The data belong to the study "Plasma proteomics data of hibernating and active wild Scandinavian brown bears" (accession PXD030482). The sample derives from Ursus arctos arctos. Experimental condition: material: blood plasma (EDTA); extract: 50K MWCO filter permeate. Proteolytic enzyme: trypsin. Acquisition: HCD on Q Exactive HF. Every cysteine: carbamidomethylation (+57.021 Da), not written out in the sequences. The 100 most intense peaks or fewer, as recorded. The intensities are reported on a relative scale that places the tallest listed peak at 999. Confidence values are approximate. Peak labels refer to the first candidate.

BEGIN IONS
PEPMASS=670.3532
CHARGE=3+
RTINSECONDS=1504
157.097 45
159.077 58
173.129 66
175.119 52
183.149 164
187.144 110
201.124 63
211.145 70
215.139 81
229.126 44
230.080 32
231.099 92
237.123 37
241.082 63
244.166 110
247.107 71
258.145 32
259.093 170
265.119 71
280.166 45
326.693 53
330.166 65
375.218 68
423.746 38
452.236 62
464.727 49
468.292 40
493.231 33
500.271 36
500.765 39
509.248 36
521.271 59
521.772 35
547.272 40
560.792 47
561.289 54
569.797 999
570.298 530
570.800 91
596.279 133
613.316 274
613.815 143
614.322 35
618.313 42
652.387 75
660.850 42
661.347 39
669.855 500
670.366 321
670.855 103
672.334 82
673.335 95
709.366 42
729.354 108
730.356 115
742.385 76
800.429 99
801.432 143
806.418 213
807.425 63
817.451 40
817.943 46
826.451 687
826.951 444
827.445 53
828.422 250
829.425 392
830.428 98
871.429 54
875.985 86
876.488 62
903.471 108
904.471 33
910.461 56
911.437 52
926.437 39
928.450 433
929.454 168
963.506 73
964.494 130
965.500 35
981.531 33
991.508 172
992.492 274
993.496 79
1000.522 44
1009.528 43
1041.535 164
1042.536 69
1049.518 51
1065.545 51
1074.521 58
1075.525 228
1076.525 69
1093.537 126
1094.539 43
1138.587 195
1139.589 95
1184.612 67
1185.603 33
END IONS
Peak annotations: 175.119 y1 | 509.248 y5 | 596.279 y6 | 709.366 y7 | 806.418 y8 | 903.471 y9 | 452.236 y9²⁺ | 1000.522 y10 | 500.765 y10²⁺ | 1184.612 y12 | 826.451 y16²⁺ | 875.985 y17²⁺ | 259.093 b2 | 1009.528 b9 | 817.451 y16-H2O²⁺ | 817.943 y16-NH3²⁺ | 241.082 b2-H2O | 231.099 a2 | 330.166 a3 | 258.145 internal ISG | 468.292 internal PTLR | 807.425 y8 iso1 | 826.951 y16²⁺ iso1 | 827.445 y16²⁺ iso2 | 876.488 y17²⁺ iso1 | 904.471 y9 iso1
Potential peptides:
1) EEVPTLRP(+15.99)APPPISGGGYR 0.70
2) something else 0.30
Measured neutral mass: 2008.038 Da